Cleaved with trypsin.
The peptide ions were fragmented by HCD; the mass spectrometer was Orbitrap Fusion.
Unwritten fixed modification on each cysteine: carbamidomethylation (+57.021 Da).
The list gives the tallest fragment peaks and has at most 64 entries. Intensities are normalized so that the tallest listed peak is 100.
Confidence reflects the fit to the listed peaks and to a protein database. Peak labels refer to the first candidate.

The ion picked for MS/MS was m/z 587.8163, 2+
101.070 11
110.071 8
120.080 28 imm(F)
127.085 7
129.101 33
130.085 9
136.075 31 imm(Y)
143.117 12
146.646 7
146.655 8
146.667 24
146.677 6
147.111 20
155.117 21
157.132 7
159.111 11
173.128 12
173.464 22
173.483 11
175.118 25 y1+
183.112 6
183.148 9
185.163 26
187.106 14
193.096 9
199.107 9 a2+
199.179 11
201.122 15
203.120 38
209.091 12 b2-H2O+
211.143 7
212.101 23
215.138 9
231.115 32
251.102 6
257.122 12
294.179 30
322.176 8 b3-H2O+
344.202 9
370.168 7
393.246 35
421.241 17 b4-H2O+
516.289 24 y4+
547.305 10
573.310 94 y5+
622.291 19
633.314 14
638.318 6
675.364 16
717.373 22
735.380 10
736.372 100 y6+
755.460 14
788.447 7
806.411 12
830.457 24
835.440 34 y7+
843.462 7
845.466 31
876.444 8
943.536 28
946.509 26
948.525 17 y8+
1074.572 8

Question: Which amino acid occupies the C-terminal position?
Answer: Arginine (R).

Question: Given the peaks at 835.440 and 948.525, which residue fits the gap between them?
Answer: The difference is 113.085, which corresponds to leucine or isoleucine (L/I), residue mass 113.084.

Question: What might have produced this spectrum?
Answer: EPIVYGPPFR - 99%

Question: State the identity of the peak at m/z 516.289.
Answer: The peak at m/z 516.289 is y4+: the last 4 residues (PPFR), charge 1+.

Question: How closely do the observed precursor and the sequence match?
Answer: Error -0.2 ppm vs. calculated m/z 587.8164.

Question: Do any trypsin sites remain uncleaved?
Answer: There are none.

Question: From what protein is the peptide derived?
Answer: Synaptopodin-2 (H4Q32_005278, A0ABQ8N0C9), residues 773 to 782.